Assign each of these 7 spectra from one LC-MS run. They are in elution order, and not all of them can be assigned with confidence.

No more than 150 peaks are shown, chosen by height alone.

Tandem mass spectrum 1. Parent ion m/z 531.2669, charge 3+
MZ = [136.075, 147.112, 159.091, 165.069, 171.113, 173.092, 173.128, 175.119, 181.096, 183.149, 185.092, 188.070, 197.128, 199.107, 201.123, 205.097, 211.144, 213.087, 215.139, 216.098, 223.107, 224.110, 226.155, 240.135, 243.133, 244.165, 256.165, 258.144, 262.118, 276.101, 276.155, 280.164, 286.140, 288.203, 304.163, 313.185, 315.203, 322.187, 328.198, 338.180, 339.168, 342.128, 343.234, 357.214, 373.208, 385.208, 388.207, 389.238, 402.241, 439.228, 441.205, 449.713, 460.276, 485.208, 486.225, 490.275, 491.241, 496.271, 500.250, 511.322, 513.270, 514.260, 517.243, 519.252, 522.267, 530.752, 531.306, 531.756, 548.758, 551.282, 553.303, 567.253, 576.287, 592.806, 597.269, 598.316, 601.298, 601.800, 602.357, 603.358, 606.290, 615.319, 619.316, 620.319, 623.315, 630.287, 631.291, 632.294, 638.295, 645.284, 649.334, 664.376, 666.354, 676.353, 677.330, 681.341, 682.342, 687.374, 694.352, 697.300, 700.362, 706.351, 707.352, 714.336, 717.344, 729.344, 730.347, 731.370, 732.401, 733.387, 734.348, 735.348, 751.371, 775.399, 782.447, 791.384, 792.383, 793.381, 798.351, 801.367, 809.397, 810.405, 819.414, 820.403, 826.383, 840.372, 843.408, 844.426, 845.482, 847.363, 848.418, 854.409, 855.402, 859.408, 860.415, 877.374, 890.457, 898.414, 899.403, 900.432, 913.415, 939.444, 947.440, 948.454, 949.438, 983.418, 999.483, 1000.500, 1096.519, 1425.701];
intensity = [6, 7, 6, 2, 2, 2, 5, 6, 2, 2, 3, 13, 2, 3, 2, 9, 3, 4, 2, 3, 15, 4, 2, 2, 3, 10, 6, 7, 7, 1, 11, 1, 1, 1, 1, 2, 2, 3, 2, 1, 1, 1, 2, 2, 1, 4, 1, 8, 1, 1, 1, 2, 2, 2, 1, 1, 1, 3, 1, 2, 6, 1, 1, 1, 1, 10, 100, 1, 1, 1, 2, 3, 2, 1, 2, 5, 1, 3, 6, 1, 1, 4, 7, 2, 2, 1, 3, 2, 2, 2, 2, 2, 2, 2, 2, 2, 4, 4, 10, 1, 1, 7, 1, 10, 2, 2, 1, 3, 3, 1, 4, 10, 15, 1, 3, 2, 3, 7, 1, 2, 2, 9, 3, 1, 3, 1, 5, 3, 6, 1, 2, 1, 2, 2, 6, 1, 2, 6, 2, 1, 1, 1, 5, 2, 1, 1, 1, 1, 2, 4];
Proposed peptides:
1. M(+15.99)QITTGVHSPAEFR picked at isotope +2 | favoured
Marked peaks: y1 175.12, y2 322.19, y4 522.27, y5 619.32, y6 706.35, y7 843.41, y9++ 500.25, y11++ 601.30, b2 276.10, y7-NH3 826.38, y12-NH3++ 649.33, y13-NH3 1425.70, b6-H2O 630.29, y11++ isotope 601.80, y5 isotope 620.32, b6-H2O isotope 631.29, b6-H2O 2nd isotope 632.29, y6 isotope 707.35

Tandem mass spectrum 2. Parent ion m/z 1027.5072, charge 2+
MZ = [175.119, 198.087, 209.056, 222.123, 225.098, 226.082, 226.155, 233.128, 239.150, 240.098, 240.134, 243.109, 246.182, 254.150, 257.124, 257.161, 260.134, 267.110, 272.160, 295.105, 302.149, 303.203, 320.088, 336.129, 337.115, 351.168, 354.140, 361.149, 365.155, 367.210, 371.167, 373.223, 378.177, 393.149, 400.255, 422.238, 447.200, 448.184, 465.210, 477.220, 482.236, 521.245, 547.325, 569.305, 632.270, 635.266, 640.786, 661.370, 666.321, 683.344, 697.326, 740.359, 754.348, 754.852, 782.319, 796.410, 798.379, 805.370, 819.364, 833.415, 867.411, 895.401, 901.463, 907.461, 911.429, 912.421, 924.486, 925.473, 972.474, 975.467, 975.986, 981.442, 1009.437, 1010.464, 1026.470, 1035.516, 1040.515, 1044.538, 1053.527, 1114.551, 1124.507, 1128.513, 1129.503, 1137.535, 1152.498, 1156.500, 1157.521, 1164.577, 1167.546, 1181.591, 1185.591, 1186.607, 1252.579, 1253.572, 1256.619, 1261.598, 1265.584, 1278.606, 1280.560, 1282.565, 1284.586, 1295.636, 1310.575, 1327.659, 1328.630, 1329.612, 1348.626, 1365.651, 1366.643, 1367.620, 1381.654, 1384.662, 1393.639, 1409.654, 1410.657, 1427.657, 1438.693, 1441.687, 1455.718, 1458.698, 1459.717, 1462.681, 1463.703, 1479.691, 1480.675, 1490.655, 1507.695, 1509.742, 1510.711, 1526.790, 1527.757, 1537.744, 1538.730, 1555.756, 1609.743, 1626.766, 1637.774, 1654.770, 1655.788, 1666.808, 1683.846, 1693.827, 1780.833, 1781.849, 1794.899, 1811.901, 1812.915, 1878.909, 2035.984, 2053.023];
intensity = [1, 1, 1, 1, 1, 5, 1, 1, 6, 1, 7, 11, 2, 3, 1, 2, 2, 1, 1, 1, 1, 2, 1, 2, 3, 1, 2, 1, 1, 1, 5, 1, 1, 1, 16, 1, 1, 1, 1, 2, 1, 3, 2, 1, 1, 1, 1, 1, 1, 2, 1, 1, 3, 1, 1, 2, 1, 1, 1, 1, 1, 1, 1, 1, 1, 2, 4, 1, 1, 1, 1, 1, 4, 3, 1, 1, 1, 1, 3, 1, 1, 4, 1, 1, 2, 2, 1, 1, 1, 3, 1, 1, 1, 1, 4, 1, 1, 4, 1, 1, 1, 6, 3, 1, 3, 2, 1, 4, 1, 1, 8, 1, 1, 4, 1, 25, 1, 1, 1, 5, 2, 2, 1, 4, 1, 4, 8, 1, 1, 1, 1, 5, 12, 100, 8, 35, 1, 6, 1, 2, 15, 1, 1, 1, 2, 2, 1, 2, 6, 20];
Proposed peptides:
1. NQQKPYNQEQLNFPGVK with a sodium ion in place of a proton (+21.982 Da); the site is not settled | probable
Marked peaks: y2 246.18, y3 303.20, y4 400.26, y5 547.33, y6 661.37, y9 1053.53, y10 1181.59, y11 1295.64, y12 1458.70, y13 1555.76, y14 1683.85, y15 1811.90, b2 243.11, b3 371.17, b9 1152.50, b10 1280.56, b10++ 640.79, b11 1393.64, b11++ 697.33, b12 1507.70, b12++ 754.35, b13 1654.77, y9-H2O 1035.52, y10-NH3 1164.58, y11-NH3 1278.61, y12-NH3 1441.69, y13-H2O 1537.74, y13-NH3 1538.73, y14-NH3 1666.81, y14-H2O++ 833.42, b2-H2O 225.10, b2-NH3 226.08, b3-NH3 354.14, b4-NH3 482.24, b10-NH3++ 632.27, b12-NH3 1490.66, b13-NH3++ 819.36, b14-H2O++ 867.41, a9 1124.51, a11 1365.65, a12 1479.69, a13 1626.77, int KP 226.16, int PGV 254.15, int QQ 257.12, int QK 257.16, int FPG 302.15, b12++ isotope 754.85, a11 isotope 1366.64, b13 isotope 1655.79, y15 isotope 1812.92

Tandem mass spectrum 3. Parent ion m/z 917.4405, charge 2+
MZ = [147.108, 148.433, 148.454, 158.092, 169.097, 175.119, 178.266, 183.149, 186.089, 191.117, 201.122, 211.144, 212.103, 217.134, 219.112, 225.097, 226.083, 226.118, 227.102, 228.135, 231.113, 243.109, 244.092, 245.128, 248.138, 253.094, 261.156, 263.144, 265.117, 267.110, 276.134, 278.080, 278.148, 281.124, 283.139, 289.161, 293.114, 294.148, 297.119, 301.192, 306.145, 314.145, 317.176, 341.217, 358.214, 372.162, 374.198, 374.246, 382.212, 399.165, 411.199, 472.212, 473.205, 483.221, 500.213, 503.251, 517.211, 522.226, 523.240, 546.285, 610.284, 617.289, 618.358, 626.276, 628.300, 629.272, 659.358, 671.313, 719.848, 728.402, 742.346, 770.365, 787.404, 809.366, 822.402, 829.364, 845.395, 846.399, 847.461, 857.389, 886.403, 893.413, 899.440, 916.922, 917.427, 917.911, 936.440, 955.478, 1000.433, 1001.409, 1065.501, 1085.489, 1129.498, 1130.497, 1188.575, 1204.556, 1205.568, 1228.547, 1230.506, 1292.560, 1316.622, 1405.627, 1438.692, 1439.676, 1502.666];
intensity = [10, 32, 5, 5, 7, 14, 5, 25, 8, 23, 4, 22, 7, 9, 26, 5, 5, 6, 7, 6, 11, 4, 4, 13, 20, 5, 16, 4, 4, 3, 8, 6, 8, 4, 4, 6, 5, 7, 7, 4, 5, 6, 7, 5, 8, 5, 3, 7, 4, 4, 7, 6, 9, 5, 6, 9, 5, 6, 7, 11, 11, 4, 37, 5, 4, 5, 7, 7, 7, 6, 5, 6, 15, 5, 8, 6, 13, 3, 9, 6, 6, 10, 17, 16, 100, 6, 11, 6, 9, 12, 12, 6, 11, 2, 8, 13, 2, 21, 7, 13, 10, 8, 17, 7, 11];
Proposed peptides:
1. AFIPLYENM(+31.99)LSGTAM(+15.99)K | uncertain
Marked peaks: y2 294.15, y6 610.28, y8 886.40, y9 1000.43, y10 1129.50, y11 1292.56, y12 1405.63, y13 1502.67, b2 219.11, y6-CH4SO 546.29, y8-CH4SO 822.40, y9-CH4SO 936.44, y11-CH4SO 1228.55, y13-CH4SO 1438.69, a2 191.12, y10 isotope 1130.50

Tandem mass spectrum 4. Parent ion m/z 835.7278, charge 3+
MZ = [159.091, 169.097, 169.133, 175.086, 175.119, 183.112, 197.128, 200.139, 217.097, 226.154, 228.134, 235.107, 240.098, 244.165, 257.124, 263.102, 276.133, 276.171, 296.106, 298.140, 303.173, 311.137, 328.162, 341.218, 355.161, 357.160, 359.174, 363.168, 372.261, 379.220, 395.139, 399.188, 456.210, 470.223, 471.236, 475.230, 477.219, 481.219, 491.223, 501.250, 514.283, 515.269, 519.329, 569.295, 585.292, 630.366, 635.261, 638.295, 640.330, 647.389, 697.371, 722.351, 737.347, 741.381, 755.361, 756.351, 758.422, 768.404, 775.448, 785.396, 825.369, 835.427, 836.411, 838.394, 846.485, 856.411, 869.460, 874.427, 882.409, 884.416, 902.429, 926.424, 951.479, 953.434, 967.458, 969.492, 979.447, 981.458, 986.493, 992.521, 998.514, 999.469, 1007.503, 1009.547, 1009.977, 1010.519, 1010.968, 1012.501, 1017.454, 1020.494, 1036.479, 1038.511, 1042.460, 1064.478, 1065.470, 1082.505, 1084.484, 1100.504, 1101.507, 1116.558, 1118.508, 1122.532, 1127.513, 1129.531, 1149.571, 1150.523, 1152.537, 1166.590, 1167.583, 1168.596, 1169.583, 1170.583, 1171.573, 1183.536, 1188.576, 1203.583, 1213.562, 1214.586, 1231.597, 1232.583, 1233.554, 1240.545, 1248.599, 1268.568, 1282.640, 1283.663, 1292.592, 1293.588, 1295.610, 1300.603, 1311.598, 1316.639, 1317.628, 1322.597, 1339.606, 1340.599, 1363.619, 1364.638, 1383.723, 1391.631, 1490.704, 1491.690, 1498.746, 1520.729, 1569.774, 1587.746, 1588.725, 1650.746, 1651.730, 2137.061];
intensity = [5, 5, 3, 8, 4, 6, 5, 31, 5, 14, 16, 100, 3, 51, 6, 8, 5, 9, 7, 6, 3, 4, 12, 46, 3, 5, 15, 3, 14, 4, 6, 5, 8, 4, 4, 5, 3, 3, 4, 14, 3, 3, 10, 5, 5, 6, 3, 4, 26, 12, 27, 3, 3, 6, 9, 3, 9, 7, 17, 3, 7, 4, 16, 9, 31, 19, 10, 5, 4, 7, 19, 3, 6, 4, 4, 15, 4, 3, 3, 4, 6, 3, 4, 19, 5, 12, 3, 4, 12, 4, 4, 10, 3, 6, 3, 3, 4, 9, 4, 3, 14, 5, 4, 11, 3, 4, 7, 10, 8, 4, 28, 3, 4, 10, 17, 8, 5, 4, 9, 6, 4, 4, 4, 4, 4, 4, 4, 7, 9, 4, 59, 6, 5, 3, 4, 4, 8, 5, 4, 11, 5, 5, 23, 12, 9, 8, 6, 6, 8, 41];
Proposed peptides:
1. NLMQPSAGWGFGAPAETAPVC(+57.02)PPK, carrying a sodium ion in place of a proton (+21.982 Da) at an undetermined site | probable
Marked peaks: y2 244.17, y3 341.22, y4 501.25, y6 697.37, y7 768.40, y8 869.46, y9 1020.49, y11 1188.58, y13 1316.64, y15 1520.73, y17++ 882.41, y20++ 1009.98, b2 228.13, b3 359.17, b10 1042.46, y2-H2O 226.15, b9-H2O 967.46, b13-NH3 1300.60, a2 200.14, int FGA 276.13, int MQP 357.16, imm. W 159.09

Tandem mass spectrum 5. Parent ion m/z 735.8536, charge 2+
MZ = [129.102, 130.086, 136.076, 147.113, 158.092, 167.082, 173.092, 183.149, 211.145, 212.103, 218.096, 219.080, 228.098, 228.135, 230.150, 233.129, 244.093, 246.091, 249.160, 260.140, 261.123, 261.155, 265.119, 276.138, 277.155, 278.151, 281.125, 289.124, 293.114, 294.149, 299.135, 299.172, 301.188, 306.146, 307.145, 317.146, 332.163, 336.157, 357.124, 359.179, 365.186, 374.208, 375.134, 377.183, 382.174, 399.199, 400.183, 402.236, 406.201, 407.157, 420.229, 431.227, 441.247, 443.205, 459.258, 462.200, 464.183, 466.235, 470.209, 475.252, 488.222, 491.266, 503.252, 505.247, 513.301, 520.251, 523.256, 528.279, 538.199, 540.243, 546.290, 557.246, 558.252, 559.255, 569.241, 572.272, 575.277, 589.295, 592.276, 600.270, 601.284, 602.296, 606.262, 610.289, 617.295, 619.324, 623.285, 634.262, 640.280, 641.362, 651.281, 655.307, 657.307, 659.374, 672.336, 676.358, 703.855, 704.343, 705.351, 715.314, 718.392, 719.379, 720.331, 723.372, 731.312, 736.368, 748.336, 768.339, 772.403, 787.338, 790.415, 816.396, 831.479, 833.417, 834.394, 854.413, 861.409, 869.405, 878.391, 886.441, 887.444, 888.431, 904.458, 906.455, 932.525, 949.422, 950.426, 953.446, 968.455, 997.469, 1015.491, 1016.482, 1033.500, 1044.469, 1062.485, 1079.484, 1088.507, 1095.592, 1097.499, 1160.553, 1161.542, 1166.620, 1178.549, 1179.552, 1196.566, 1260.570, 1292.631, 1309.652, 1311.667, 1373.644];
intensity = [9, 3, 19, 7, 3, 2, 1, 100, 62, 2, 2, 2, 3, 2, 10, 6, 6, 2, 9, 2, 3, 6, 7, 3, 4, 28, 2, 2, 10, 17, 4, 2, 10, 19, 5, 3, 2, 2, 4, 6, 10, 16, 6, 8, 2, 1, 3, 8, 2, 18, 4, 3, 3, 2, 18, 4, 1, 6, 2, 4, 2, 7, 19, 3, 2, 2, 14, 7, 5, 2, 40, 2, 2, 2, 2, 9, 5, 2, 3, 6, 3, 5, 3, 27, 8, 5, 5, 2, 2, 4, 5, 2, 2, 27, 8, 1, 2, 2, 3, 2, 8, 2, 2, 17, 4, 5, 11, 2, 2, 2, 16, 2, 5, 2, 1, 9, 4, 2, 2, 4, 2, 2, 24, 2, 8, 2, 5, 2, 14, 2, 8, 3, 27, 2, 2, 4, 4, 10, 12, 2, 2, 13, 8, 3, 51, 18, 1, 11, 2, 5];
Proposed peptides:
1. PLYENMLSGTAM(+15.99)K | secure
Chemical formula: C63H103N15O21S2
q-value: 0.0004
Order taken from the database: none
Marked peaks: y1 147.11, y2 294.15, y3 365.19, y4 466.24, y5 523.26, y6 610.29, y7 723.37, y8 854.41, y9 968.46, y10 1097.50, y11 1260.57, y12 1373.64, b2 211.15, b3 374.21, b4 503.25, b5 617.30, b6 748.34, y1-H2O 129.10, y1-NH3 130.09, y2-CH4SO 230.15, y2-H2O 276.14, y3-CH4SO 301.19, y4-CH4SO 402.24, y5-CH4SO 459.26, y5-H2O 505.25, y6-CH4SO 546.29, y6-H2O 592.28, y7-CH4SO 659.37, y8-CH4SO 790.42, y9-CH4SO 904.46, y10-CH4SO 1033.50, y10-H2O 1079.48, y10-H2O++ 540.24, y11-CH4SO 1196.57, y12-CH4SO 1309.65, b5-NH3 600.27, b6-NH3 731.31, b10-H2O 1088.51, a2 183.15, a5 589.30, parent-CH4SO++ 703.86, int TA 173.09, int NM-CO 218.10, int AM(+15.99) 219.08, int EN 244.09, int NM 246.09, int LY-CO 249.16, int YE-CO 265.12, int LY 277.16, int YE 293.11, int SGTA 317.15, int MLS 332.16, int ENM-H2O 357.12, int ENM 375.13, int LYE 406.20, int YEN 407.16, int YENM 538.20, imm. Y 136.08

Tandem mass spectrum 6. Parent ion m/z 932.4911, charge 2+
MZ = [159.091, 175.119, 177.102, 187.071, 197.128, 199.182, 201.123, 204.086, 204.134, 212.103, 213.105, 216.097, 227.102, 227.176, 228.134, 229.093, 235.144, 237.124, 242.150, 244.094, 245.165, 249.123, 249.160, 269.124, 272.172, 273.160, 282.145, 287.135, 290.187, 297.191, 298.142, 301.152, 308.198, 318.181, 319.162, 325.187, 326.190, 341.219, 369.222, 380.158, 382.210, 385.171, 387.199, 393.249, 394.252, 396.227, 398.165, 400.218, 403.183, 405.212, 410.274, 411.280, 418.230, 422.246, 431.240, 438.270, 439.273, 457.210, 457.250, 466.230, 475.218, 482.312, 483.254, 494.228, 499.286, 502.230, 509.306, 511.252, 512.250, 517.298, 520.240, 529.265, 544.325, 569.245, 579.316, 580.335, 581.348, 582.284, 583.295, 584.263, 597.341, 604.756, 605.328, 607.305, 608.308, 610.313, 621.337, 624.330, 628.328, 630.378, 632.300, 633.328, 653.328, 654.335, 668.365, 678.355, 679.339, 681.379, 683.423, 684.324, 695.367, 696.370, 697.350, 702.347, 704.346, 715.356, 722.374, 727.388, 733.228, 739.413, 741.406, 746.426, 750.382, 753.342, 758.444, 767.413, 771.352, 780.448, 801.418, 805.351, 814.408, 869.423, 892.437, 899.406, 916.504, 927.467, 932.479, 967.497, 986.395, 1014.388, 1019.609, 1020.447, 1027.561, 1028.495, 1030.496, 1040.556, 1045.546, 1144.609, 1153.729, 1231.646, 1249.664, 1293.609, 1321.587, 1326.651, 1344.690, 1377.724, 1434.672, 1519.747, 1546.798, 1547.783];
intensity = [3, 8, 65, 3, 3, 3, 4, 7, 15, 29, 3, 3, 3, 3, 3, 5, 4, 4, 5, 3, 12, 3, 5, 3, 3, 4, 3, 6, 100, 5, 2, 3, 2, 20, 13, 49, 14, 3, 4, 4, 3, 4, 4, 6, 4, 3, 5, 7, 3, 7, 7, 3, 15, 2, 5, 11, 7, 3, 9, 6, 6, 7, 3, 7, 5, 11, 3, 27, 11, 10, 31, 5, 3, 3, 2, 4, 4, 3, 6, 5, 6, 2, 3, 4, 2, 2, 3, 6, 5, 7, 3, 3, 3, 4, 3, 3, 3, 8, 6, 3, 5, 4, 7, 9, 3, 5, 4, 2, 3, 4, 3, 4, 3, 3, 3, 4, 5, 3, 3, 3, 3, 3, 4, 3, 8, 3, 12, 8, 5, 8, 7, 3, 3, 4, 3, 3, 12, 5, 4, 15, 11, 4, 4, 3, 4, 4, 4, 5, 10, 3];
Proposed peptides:
1. (+57.02)-FISDISVEGTQLVVDGK | favoured
Marked peaks: y2 204.13, y3 319.16, y4 418.23, y5 517.30, y6 630.38, y7 758.44, y9 916.50, y10 1045.55, y11 1144.61, y12 1231.65, y15 1546.80, b2 318.18, b3 405.21, b4 520.24, b5 633.33, y3-H2O 301.15, y4-H2O 400.22, y5-H2O 499.29, y7-NH3 741.41, b3-H2O 387.20, b4-H2O 502.23, b6-H2O 702.35, b7-H2O 801.42, a1 177.10, a2 290.19, a5 605.33, int EG 187.07, int IS 201.12, int QL 242.15, int GTQ-H2O 269.12, int GTQ 287.14, int QLV 341.22, int SDIS 403.18

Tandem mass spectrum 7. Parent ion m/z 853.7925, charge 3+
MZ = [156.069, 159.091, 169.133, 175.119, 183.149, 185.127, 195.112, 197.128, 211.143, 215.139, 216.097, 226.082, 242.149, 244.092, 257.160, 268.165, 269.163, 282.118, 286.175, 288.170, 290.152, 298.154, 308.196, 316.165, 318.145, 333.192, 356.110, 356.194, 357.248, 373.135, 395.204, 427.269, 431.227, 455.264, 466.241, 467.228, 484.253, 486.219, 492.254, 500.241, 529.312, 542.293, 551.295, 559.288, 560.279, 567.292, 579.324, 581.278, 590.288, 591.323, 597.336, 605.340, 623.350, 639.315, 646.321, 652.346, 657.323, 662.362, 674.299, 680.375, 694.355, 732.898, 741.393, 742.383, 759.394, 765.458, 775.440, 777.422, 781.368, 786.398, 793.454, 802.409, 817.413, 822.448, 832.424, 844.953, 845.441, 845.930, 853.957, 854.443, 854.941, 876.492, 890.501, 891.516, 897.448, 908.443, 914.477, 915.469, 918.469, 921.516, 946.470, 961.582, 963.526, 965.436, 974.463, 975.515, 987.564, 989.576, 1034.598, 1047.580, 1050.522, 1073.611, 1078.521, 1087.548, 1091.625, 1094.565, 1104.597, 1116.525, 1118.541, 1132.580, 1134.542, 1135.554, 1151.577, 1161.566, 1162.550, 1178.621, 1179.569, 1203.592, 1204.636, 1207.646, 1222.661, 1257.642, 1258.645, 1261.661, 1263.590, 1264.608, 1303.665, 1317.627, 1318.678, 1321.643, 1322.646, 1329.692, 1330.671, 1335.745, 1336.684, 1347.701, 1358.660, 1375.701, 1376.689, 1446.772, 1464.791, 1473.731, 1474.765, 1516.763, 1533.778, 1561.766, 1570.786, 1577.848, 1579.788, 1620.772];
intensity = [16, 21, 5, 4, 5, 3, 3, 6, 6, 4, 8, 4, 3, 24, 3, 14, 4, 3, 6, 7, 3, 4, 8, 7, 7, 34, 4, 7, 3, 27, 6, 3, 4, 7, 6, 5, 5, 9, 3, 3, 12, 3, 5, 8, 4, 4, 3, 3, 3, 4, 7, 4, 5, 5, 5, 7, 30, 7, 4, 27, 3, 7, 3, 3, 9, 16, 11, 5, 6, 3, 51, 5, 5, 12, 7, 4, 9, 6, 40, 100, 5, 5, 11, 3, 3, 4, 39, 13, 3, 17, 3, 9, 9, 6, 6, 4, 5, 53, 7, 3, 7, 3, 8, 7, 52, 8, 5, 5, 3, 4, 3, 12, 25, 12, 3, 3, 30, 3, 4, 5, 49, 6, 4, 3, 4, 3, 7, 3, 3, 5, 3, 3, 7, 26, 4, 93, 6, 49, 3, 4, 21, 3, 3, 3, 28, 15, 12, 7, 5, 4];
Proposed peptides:
1. LTAISHGLPVPPLFSDPGYLQSLH | secure
Chemical formula: C120H183N29O33
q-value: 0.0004
Order taken from the database: L1-T2, I4-H6, P12-L13, S15-D16, G18-Y19, L23-H24
Marked peaks: y2 269.16, y3 356.19, y4 484.25, y5 597.34, y7 817.41, y8 914.48, y10 1116.53, y11 1263.59, y13 1473.73, y14 1570.79, b2 215.14, b3 286.18, b6 623.35, b7 680.38, b8 793.45, b9 890.50, b10 989.58, y4-H2O 466.24, y4-NH3 467.23, y5-H2O 579.32, y6-H2O 742.38, y8-NH3 897.45, y12-H2O 1358.66, b2-H2O 197.13, b3-H2O 268.17, b6-H2O 605.34, b7-H2O 662.36, b8-H2O 775.44, a8 765.46, a10 961.58, int SHG 282.12, int PPL 308.20, int PGY 318.15, int ISHG 395.20, int PGYL 431.23, int PPLF 455.26, int PPLFS 542.29, int PGYLQ 559.29, int PGYLQS 646.32, int PPLFSD 657.32

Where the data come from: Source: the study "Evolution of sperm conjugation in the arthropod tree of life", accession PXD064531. Sample details: organism: Cuerna striata; material: spermatostyles (pooled from several males); extract: SDS-PAGE gel slice, in-gel tryptic digest; fraction: gel slice 2. The protease used was trypsin. The experiment used Orbitrap Fusion Lumos as its mass spectrometer.